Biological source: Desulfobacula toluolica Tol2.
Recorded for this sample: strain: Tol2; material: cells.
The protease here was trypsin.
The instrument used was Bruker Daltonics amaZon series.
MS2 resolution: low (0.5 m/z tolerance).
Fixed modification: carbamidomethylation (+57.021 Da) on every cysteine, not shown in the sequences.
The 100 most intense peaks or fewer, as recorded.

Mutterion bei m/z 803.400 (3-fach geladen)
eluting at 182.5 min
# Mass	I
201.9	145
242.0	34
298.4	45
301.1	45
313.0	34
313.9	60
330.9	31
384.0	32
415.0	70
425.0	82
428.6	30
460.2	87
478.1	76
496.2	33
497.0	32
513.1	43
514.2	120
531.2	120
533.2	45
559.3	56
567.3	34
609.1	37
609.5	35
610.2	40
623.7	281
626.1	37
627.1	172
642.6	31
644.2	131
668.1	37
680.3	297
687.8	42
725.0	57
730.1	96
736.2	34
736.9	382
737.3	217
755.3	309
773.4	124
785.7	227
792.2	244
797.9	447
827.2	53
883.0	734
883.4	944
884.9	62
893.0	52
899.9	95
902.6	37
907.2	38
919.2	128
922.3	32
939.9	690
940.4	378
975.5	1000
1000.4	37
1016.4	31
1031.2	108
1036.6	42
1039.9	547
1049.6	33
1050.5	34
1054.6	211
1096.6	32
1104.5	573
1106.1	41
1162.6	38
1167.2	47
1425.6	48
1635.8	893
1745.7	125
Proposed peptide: SNEEALEYIINAIEAAGYRPGK, probability 0.99
Molecular formula: C106H166N28O36
Monoisotopic mass: 2407.2020 Da
Share of listed intensity explained: 63%
Bond coverage: 10 of 21
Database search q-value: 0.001
Neutral mass: 2407.178 Da
Order not fixed by the main ion series: S1-N2, N11-R19, P20-K22
Fragment matches: [(301.1, "y3"), (623.7, "y12^2"), (680.3, "y13^2"), (736.9, "y14^2"), (1635.8, "y15"), (883.4, "y16^2"), (939.9, "y17^2"), (975.5, "y18^2"), (1039.9, "y19^2"), (1104.5, "y20^2"), (201.9, "b2"), (330.9, "b3"), (460.2, "b4"), (531.2, "b5"), (644.2, "b6"), (773.4, "b7"), (1049.6, "b9"), (1162.6, "b10"), (1054.6, "b19^2"), (513.1, "b5-H2O"), (514.2, "b5-NH3"), (627.1, "b6-NH3"), (755.3, "b7-H2O"), (919.2, "b8-NH3")]